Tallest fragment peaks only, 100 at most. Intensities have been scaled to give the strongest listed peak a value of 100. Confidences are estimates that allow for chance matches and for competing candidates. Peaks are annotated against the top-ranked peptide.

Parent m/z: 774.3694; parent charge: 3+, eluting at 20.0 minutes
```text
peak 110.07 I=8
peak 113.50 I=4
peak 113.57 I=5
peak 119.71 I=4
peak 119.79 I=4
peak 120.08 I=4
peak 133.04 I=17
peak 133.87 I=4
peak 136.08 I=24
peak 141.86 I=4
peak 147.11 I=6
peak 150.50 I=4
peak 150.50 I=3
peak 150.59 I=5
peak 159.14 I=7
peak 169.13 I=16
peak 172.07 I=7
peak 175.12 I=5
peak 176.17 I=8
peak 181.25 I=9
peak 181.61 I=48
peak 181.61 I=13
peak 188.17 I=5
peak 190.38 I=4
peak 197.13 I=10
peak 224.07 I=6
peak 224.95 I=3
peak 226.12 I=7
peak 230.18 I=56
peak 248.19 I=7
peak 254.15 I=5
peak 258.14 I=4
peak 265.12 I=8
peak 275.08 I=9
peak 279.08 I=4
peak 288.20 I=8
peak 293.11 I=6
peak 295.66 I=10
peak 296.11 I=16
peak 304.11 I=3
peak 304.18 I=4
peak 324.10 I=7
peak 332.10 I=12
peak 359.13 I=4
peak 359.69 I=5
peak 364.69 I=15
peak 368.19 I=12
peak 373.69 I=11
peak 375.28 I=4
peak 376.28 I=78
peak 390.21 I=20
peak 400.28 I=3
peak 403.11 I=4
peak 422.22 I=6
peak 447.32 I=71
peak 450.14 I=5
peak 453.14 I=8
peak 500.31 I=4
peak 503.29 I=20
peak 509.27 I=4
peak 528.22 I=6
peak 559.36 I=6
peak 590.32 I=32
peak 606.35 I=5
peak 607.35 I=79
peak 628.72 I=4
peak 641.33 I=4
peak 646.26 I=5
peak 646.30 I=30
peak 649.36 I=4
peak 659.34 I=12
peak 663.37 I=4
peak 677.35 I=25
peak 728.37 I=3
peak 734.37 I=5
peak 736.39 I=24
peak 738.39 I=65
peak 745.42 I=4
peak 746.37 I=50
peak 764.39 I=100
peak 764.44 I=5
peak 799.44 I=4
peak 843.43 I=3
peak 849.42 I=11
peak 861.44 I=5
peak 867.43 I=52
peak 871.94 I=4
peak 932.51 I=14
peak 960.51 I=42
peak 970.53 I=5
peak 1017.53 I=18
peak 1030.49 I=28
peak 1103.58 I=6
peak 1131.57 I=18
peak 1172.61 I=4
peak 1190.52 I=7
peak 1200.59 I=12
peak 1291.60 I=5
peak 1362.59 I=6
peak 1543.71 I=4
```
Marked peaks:
376.28 y1 +K(+229.16)
447.32 y2 +A
607.35 y3 +C(+57.02)
304.18 y3^2+
738.39 y4 +M
867.43 y5 +E
1030.49 y6 +Y
1190.52 y7 +C(+57.02)
390.21 b1 +(+229.16)-C(+57.02)
503.29 b2 +L
590.32 b3 +S
677.35 b4 +S
764.39 b5 +S
861.44 b6 +P
960.51 b7 +V
1017.53 b8 +G
1131.57 b9 +N
1291.60 b10 +C(+57.02)
295.66 y3-NH3^2+
849.42 y5-H2O
659.34 b4-H2O
746.37 b5-H2O
843.43 b6-H2O
649.36 a4
736.39 a5
932.51 a7
1103.58 a9
169.13 int(PV-CO)
172.07 int(GN)
197.13 int(PV)
254.15 int(PVG)
275.08 int(NC(+57.02))
296.11 int(C(+57.02)Y-CO)
324.10 int(C(+57.02)Y)
332.10 int(GNC(+57.02))
133.04 imm. C(cam)
136.08 imm. Y
Call: (+229.16)-C(+57.02)LSSSPVGNC(+57.02)YEMC(+57.02)AK(+229.16)
Estimated probability: 0.99
Other possibilities: none found
Calculated mass: 2320.0726 Da
Bond coverage: 15 of 15
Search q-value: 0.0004
Species: Escherichia coli
Observed mass: 2320.086 Da
Stretches of unproven order: none

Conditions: The sample was obtained from Escherichia coli. Sample details: strain: DH5-alpha; material: cell lysate digest; medium: LB broth. Cleavage enzyme: trypsin. These are HCD spectra acquired on Orbitrap Fusion.